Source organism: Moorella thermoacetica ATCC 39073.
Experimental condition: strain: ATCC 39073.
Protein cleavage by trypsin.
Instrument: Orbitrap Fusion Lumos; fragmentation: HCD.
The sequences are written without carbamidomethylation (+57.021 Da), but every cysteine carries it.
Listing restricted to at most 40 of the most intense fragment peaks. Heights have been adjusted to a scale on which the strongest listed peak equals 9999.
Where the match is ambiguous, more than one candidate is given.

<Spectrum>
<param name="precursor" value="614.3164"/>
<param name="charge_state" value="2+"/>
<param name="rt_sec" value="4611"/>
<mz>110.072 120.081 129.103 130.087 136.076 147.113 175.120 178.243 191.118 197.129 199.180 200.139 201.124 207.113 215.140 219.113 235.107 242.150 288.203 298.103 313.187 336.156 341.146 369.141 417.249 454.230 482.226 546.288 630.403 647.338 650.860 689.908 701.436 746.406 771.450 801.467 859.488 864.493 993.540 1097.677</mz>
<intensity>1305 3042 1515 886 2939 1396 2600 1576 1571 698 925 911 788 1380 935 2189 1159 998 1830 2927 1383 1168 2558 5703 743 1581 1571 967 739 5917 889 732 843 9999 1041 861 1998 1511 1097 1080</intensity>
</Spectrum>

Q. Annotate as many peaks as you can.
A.
175.120: y1+ +R
288.203: y2+ +I
417.249: y3+ +E
546.288: y4+ +E
647.338: y5+ +T
746.406: y6+ +V
859.488: y7+ +I
298.103: b3+ +[-17.0265]-QAD
369.141: b4+ +A
482.226: b5+ +I
341.146: a4+
454.230: a5+
201.124: int. VT

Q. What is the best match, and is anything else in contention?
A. [-17.0265]-QADAIVTEEIR (confidence 99%)

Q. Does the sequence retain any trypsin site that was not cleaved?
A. None were missed.

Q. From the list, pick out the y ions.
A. y1, y2, y3, y4, y5, y6 and y7.

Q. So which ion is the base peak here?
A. m/z 746.406 represents y6+, namely the last 6 residues (VTEEIR), charge 1+.

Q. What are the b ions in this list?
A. b3, b4 and b5.